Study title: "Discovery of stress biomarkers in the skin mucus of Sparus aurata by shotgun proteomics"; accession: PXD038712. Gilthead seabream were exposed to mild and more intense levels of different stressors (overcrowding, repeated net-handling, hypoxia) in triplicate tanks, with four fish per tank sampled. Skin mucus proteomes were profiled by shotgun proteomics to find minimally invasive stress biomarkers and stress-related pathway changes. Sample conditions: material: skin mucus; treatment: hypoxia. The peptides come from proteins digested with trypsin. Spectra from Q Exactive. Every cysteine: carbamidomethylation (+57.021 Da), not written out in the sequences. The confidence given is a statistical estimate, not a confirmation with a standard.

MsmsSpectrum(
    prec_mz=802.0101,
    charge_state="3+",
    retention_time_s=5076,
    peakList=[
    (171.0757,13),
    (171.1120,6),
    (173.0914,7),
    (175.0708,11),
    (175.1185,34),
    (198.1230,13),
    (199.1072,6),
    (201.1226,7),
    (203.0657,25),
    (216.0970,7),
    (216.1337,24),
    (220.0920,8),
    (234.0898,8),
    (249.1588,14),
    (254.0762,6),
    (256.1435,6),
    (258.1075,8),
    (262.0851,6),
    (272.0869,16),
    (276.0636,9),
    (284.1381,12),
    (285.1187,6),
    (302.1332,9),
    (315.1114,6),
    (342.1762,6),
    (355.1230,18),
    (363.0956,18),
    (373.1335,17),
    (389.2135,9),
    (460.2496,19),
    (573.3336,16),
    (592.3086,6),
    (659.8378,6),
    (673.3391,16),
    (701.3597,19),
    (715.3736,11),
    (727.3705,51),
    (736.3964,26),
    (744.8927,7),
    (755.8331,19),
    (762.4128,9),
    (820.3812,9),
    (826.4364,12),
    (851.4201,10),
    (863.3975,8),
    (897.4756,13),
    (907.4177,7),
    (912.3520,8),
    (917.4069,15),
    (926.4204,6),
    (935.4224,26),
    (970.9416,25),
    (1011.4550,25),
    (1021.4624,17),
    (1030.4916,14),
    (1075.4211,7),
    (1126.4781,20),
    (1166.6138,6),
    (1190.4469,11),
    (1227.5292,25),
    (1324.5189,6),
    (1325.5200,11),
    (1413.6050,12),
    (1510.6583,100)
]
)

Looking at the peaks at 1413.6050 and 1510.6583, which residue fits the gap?
Gap: 97.0533 | Match: proline (P) | Residue mass: 97.0528

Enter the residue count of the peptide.
It contains 21 residues.

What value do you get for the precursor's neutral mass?
M = (m/z − 1.00728) × 3 = 2403.008 Da.

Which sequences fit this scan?
SDCTAGSSKPWTDCDYLAVDR
Reliability: 99%

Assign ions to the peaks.
- y12, 1510.6583
- y1, 175.1185
- y16++, 935.4224
- y6, 736.3964
- b2, 203.0657
- y8, 1011.4550
- y17++, 970.9416
- y10, 1227.5292
- internal SK, 216.1337
- y9, 1126.4781
- y4, 460.2496
- y12++, 755.8331
- b3, 363.0956
- y18++, 1021.4624
- y5, 573.3336
- internal SK-H2O, 198.1230
- internal PW, 284.1381
- y11, 1413.6050
- a2, 175.0708
- y7, 851.4201
- internal DC, 276.0636
- y3, 389.2135
- y14++, 863.3975
- internal CT-CO, 234.0898
- internal TA, 173.0914
- internal AGS, 216.0970
- internal AV, 171.1120
- internal CT, 262.0851
- y16-H2O++, 926.4204
- internal PW-CO, 256.1435

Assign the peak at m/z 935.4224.
That peak, m/z 935.4224, is y16++: the last 16 residues (GSSKPWTDCDYLAVDR), charge 2+.

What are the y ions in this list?
y1, y3, y4, y5, y6, y7, y8, y9, y10, y11, y12, y14, y16, y17 and y18.

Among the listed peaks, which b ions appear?
b2 and b3.